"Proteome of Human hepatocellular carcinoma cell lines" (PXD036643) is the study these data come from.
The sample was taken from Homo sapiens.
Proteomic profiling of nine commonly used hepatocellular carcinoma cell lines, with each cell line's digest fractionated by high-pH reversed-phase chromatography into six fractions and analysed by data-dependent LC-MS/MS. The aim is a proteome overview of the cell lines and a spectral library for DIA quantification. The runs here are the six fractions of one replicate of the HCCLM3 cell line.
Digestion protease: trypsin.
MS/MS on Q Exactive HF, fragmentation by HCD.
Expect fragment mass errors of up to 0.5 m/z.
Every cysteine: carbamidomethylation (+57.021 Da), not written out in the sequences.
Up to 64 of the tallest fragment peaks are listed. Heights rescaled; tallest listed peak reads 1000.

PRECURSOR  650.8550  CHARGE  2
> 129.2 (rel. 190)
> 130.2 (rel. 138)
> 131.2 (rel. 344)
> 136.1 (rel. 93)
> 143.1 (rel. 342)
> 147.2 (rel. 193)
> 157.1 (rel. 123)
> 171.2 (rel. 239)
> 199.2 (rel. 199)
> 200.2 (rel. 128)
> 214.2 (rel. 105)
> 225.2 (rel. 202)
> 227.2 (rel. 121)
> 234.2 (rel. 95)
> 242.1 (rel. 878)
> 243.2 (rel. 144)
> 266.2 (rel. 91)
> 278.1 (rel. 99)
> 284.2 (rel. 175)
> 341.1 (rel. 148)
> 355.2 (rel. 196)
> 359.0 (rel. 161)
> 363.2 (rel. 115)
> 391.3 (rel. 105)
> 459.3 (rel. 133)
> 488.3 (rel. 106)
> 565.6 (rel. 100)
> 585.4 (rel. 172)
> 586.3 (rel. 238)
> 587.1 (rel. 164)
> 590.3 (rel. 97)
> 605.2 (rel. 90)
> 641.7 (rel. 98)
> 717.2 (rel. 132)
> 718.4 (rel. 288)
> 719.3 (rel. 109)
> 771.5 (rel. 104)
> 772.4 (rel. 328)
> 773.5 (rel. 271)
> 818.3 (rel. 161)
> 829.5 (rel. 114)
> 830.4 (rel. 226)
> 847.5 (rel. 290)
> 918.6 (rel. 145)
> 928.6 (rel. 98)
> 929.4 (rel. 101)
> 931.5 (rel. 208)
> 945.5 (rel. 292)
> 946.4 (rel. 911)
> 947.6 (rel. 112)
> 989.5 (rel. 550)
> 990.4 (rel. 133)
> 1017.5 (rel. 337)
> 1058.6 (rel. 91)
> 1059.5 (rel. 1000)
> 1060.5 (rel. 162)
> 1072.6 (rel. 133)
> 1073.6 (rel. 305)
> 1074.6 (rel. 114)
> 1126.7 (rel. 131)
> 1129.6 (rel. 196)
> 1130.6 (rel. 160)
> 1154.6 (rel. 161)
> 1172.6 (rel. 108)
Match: LQIVEMPLAHK plus a sodium ion in place of a proton (+21.982 Da), site not determined
Match probability: 0.90
Source protein: Serpin H1 (SERPINH1, P50454); Position in protein: 253-263
Explained peaks: 129.2: y1-H2O, 147.2: y1, 214.2: a2, 242.1: b2, 266.2: y2-H2O, 284.2: y2, 355.2: y3 or b3, 605.2: b5, 718.4: b6-H2O, 847.5: y7, 929.4: b8-NH3 or y8-NH3, 946.4: y8, 947.6: y8 isotope, 989.5: a9, 1017.5: b9, 1059.5: y9, 1060.5: y9 isotope, 1154.6: b10